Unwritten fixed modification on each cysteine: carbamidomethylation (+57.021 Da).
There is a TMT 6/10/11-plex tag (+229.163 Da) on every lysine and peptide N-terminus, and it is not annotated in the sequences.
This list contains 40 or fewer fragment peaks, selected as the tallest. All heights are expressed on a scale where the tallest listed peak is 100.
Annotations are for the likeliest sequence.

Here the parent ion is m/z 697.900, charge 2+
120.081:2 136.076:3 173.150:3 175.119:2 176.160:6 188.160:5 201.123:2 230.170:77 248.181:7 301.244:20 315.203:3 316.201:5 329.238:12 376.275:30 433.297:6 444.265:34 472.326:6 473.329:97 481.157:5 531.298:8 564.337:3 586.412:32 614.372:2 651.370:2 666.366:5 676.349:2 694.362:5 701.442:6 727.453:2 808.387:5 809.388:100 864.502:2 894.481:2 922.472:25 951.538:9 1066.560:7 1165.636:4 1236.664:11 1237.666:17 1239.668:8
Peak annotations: 376.275 -> y1 +K; 473.329 -> y2 +P; 586.412 -> y3 +I; 701.442 -> y4 +D; 864.502 -> y5 +Y; 951.538 -> y6 +S; 1066.560 -> y7 +D; 329.238 -> b1 +V; 444.265 -> b2 +D; 531.298 -> b3 +S; 694.362 -> b4 +Y; 809.388 -> b5 +D; 922.472 -> b6 +I; 676.349 -> b4-H2O; 301.244 -> a1; 666.366 -> a4; 894.481 -> a6; 481.157 -> int(DSYD); 136.076 -> Y immonium; 230.170 -> tag ion
Assignment: VDSYDIPK
Probability correct: 99%
Mods: only the fixed ones
Molecular formula: C58[13C]8H105N11[15N]2O19
Monoisotopic mass: 1393.7859 Da
Share of listed intensity explained: 83%
Cleavages seen: 7 of 7
Source protein: LIM domain only protein 7 (LMO7, Q8WWI1)
Organism: Homo sapiens
Neutral mass: 1393.785 Da
Specificity: one end was not made by the enzyme
Order taken from the database: none

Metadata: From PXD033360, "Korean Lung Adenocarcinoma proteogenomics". Sample organism: Homo sapiens. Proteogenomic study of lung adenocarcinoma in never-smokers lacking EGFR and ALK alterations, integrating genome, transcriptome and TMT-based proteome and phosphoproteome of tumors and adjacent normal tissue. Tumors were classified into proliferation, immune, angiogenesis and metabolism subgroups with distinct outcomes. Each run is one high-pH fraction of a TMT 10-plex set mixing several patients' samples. The sample: material: lung tissue; clinical group: never-smoker lung adenocarcinoma without EGFR or ALK alteration; extract: tryptic peptides, high-pH reversed-phase fraction, global proteome; fraction: 12. For digestion, trypsin was used. Data were collected with HCD fragmentation on Q Exactive.